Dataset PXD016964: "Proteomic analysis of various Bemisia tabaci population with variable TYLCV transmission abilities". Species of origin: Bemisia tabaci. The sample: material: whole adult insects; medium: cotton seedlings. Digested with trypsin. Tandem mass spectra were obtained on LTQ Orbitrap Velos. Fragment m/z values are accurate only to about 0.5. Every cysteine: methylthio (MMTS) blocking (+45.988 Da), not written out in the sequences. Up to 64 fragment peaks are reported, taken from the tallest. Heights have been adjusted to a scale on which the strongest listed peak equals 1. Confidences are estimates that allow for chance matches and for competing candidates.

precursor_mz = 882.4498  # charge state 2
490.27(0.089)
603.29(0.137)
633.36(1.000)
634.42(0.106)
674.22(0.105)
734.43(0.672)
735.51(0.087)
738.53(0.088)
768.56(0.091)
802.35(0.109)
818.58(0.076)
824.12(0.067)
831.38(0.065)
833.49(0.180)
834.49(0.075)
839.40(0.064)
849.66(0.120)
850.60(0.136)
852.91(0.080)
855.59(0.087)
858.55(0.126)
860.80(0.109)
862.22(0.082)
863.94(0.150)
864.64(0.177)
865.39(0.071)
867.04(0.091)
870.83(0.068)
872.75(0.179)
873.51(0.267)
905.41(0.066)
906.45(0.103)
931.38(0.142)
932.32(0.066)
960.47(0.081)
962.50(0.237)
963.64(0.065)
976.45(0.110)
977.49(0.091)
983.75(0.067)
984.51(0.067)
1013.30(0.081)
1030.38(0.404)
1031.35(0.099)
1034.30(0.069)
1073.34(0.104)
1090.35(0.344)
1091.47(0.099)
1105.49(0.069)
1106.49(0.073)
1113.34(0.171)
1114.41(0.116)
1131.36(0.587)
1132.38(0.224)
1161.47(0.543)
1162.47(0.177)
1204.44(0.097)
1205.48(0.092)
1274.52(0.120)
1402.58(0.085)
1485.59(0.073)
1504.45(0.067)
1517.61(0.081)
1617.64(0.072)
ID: M[Oxidation]VDQIAQEVTPFELK, probability 99%
Molecular formula: C78H126N18O26S
Calculated mass: 1762.8811 Da
Bond coverage: 10 of 14
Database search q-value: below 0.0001
Source protein: Small ribosomal subunit protein eS1 (BEMITA_LOCUS12001, A0A7S5LIW9)
Position in protein: 171-185
Taxon: Bemisia tabaci
Ions assigned:
633.36: y5+
734.43: y6+
833.49: y7+
962.50: y8+
1090.35: y9+
1161.47: y10+
1274.52: y11+
1402.58: y12+
1517.61: y13+
490.27: b4+
603.29: b5+
674.22: b6+
802.35: b7+
931.38: b8+
1030.38: b9+
1131.36: b10+
1617.64: b14+
873.51: prec-H2O++
634.42: y5+ isotope
735.51: y6+ isotope
834.49: y7+ isotope
932.32: b8+ isotope
963.64: y8+ isotope
1031.35: b9+ isotope
1091.47: y9+ isotope
1132.38: b10+ isotope
1162.47: y10+ isotope